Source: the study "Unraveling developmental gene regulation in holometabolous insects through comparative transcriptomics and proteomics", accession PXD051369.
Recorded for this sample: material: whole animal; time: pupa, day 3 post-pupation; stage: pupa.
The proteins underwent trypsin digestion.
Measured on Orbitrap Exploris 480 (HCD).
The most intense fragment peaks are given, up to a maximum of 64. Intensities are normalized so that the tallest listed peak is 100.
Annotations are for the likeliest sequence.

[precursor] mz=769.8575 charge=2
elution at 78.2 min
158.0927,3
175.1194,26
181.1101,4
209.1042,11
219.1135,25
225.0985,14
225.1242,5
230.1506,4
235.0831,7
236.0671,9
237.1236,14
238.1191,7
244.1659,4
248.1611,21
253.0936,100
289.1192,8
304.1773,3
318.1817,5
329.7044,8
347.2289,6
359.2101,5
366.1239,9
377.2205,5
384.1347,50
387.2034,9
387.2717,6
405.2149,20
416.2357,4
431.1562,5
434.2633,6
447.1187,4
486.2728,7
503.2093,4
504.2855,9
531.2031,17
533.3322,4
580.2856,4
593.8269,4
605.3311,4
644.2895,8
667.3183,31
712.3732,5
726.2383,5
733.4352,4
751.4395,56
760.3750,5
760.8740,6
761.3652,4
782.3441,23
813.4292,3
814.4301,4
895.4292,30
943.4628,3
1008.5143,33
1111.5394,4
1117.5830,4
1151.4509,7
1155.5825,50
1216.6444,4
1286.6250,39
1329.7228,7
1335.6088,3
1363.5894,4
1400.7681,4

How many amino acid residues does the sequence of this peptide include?
It has 13 residues.

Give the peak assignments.
y1 (175.12), y5 (580.29), y6 (667.32), y7 (782.34), y8 (895.43), y9 (1008.51), y10 (1155.58), y11 (1286.63), b2 (253.09), b3 (384.13), b4 (531.20), b5 (644.29), y1-NH3 (158.09), b2-H2O (235.08), b3-H2O (366.12), a2 (225.10), a4 (503.21)

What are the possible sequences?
{"DHMFLLDSGGQYR": "very strong, 99%"}

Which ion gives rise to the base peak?
Ion b2 is the peak at m/z 253.0936: the first 2 residues (DH), charge 1+.

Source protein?
Xaa-Pro aminopeptidase ApepP (A0A8R1WEG3), residues 449 to 461 (not unique: other genes encoding it, 3).

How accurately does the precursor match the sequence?
m/z (calc) = 769.8565; error = +1.4 ppm.

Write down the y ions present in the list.
y1, y5, y6, y7, y8, y9, y10 and y11.